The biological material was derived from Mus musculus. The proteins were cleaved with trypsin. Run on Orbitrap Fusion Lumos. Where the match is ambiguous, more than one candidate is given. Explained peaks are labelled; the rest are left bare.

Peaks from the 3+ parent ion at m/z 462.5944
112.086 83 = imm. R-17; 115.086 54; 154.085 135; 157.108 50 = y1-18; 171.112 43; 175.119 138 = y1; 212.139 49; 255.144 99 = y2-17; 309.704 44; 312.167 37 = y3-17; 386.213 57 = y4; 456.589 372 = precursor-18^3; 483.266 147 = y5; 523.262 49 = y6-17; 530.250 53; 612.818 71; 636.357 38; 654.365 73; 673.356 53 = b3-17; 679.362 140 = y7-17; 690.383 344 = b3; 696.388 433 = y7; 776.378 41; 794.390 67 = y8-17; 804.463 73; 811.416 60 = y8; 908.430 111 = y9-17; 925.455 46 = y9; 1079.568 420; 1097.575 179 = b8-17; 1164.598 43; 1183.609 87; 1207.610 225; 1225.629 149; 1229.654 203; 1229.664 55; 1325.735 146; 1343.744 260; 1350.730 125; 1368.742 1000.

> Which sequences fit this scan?
[TMTpro]-RNDRGPGGPR (confidence 99%)